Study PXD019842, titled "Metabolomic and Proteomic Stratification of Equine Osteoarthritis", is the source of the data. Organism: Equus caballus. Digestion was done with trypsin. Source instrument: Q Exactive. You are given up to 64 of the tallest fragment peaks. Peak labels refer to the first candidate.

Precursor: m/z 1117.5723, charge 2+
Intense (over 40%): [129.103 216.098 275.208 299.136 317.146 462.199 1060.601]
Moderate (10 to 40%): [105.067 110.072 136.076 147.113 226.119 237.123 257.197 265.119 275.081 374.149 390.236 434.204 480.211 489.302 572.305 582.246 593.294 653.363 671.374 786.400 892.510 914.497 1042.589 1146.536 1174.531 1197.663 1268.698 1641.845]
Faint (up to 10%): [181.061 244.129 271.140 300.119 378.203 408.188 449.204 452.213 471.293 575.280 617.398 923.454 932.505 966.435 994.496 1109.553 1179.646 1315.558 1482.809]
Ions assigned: 147.113 y(1); 275.208 y(2); 390.236 y(3); 489.302 y(4); 617.398 y(5); 892.510 y(8); 1060.601 y(10); 1197.663 y(11); 1268.698 y(12); 1641.845 y(15); 216.098 b(2); 317.146 b(3); 480.211 b(4); 593.294 b(5); 966.435 b(8); 1174.531 b(10); 129.103 y(1)-H2O; 257.197 y(2)-H2O; 471.293 y(4)-H2O; 1042.589 y(10)-H2O; 1179.646 y(11)-H2O; 299.136 b(3)-H2O; 300.119 b(3)-NH3; 462.199 b(4)-H2O; 575.280 b(5)-H2O; 452.213 a(4); 1146.536 a(10); 237.123 TY-CO internal; 244.129 DK internal; 265.119 TY internal; 275.081 C(+57.02)N internal; 374.149 C(+57.02)NV internal; 378.203 TYI internal; 572.305 PASSTK internal; 110.072 immonium H; 136.076 immonium Y
Match: SQTYIC(+57.02)NVAHPASSTKVDKK (secure, 99%)
Modified residues: carbamidomethylation on C6
Chemical formula: C95H156N28O32S
Mass error: +6.2 ppm
Explained intensity: 79%
Cleavages seen: 13 of 19
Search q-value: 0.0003
Order not fixed by the main ion series: S1-Q2, C6-V8, P11-A12, S13-T15